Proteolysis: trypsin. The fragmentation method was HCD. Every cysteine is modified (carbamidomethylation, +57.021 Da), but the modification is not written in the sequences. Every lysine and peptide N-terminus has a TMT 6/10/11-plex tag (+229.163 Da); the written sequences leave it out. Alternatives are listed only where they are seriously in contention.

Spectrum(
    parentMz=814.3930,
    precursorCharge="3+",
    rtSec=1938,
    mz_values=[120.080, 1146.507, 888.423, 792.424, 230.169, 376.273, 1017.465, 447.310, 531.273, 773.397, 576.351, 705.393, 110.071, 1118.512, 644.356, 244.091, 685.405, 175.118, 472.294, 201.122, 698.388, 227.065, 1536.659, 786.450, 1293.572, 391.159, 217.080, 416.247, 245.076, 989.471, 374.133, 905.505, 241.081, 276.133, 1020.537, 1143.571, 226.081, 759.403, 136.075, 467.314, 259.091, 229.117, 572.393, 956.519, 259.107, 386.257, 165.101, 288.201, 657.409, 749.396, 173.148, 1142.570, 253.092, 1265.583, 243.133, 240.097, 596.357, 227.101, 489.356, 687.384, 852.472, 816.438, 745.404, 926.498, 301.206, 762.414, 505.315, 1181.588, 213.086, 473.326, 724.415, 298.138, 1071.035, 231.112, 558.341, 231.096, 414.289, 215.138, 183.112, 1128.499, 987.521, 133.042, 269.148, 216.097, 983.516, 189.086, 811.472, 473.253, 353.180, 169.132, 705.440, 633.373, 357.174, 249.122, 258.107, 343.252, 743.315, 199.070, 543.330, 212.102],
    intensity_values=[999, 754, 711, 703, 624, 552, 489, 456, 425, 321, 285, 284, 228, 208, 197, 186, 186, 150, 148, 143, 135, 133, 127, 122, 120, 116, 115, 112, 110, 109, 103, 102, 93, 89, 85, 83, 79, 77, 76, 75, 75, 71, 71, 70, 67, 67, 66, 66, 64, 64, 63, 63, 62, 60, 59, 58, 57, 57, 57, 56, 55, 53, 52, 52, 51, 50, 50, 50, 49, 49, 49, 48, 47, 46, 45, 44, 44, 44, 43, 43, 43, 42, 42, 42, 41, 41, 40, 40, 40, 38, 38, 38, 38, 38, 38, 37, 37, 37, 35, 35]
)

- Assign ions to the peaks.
  376.273 y1, 447.310 y2, 576.351 y3, 705.393 y4, 792.424 y5, 905.505 y6, 1020.537 y7, 416.247 b1, 531.273 b2, 644.356 b3, 773.397 b4, 888.423 b5, 1017.465 b6, 1146.507 b7, 1293.572 b8, 1536.659 b10, 558.341 y3-H2O, 687.384 y4-H2O, 1128.499 b7-H2O, 745.404 a4, 989.471 a6, 1118.512 a7, 1265.583 a8, 183.112 internal IS-H2O, 189.086 internal SE-CO, 199.070 internal SE-H2O, 201.122 internal IS, 215.138 internal LE-CO, 216.097 internal QD-CO, 217.080 internal SE, 227.065 internal ED-H2O, 229.117 internal DL, 231.096 internal EE-CO, 241.081 internal EE-H2O, 243.133 internal LE, 244.091 internal QD, 245.076 internal ED, 259.091 internal EE, 276.133 internal FQ, 357.174 internal QDI, 391.159 internal FQD, 120.080 imm(F), 230.169 tag ion

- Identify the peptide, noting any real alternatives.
  WDLEDEEFQDISEEAK
Chance of being right: 0.99

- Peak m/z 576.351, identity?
  m/z 576.351 represents y3, namely the last 3 residues (EAK), charge 1+.

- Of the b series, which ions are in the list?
  b1, b2, b3, b4, b5, b6, b7, b8 and b10.